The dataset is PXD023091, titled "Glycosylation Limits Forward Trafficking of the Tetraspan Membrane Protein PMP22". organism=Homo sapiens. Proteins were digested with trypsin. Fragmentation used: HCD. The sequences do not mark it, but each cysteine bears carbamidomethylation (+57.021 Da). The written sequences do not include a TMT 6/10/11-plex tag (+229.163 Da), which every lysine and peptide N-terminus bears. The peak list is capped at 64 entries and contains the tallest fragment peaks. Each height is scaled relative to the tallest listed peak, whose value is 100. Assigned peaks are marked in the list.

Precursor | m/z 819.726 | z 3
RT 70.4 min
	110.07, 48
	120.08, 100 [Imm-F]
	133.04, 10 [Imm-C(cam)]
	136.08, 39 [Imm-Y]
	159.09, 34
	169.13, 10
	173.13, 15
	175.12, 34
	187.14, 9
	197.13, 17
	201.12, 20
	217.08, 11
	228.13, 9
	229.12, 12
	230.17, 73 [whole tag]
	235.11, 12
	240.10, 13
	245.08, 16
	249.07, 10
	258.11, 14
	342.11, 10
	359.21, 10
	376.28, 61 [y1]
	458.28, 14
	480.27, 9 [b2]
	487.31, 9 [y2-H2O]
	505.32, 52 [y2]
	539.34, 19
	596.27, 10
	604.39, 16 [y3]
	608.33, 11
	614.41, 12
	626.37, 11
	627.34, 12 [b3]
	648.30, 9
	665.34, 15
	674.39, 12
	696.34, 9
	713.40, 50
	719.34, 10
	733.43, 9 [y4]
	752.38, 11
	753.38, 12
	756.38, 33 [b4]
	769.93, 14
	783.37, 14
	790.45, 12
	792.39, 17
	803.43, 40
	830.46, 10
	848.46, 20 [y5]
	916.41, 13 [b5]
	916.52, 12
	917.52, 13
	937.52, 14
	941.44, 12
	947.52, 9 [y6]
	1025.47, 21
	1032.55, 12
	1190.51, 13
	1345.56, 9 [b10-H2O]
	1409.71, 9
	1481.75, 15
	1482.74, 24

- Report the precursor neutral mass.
  Neutral mass = 3 × (m/z − 1.00728) = 2456.156 Da.

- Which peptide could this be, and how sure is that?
  YSFECTDGSSFVDEVEK (near certain, 99%)

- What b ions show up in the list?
  b2, b3, b4 and b5.

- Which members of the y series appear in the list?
  y1, y2, y3, y4, y5 and y6.

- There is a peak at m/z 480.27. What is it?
  m/z 480.27 = b2; the first 2 residues (YS), charge 1+.

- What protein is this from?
  Slit homolog 2 protein (SLIT2, O94813), residues 1502 to 1518.